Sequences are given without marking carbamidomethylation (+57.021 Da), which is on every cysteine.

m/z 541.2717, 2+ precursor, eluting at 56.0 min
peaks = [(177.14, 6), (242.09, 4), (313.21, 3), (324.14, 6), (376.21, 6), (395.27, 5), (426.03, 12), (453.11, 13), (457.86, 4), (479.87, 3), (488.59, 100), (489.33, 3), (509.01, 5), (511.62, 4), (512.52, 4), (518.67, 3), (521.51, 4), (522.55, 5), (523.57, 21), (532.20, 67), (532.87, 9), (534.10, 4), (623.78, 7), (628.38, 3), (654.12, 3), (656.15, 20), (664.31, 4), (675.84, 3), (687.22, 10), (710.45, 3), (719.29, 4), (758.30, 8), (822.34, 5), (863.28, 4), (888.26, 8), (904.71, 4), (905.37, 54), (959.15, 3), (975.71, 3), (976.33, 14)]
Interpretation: LQALNM[Oxidation]AFAS - firm, 99%
PTMs: oxidation on M6; Mass error: +1.4 ppm; Share of listed intensity explained: 49%; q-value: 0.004; Neutral mass: 1080.529 Da; Specificity: one end was not made by the enzyme; Residues whose order the peaks leave open: L1-Q2, N5-M6
Ion assignments: 532.20: precursor-18^2 | 905.37: b8 | 656.15: y6 | 976.33: b9 | 426.03: b4 | 687.22: b6 | 888.26: b8-17 | 758.30: b7 | 177.14: y2 | 324.14: y3 | 822.34: y8-18 | 395.27: y4 | 242.09: b2 | 313.21: b3

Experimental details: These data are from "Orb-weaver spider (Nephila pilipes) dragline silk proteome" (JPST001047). Sample organism: Nephila pilipes. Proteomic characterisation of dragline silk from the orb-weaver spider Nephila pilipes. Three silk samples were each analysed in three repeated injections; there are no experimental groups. Recorded for this sample: material: dragline silk. Protease: trypsin. The instrument in this experiment was LTQ Orbitrap. Expect fragment mass errors of up to 0.5 m/z.